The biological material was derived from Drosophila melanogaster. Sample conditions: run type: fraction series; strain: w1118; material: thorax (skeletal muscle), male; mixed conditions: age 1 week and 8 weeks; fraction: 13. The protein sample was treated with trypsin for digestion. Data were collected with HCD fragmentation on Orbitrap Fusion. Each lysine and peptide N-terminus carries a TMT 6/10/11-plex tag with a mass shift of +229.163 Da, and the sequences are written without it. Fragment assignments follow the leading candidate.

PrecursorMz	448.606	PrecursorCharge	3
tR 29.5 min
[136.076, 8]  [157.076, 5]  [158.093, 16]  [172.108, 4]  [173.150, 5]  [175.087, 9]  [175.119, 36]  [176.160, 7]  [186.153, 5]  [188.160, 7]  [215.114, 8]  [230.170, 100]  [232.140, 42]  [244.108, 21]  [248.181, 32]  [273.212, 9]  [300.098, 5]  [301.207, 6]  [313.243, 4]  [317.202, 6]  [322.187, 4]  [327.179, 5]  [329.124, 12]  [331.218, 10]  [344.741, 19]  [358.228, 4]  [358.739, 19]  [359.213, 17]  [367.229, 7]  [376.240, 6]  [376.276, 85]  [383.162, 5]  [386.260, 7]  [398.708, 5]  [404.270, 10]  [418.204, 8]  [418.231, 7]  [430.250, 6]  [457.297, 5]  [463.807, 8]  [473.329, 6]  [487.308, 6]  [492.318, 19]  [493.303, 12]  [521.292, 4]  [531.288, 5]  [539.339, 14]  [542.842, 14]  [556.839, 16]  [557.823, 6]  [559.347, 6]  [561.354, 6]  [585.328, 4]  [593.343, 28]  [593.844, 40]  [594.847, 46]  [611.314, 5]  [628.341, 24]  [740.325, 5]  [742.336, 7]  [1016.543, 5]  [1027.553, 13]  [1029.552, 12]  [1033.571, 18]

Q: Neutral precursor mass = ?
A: 1342.796 Da, i.e. (m/z − 1.00728) × 3.

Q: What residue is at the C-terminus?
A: The residue is arginine (R).

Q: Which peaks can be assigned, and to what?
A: y1 +R (175.119), y2 +G (232.140), y4 +GE (418.204), y5 +L (531.288), y6 +P (628.341), y7(2+) +K (493.303), b1 +E (359.213), b2(2+) +K (358.739), b4(2+) +PL (463.807), b5(2+) +G (492.318), b6(2+) +E (556.839), y1-NH3 (158.093), y2-NH3 (215.114), y6-NH3 (611.314), a1 (331.218), whole tag (230.170)

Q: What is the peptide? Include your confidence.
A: EKPLGEGR, 99%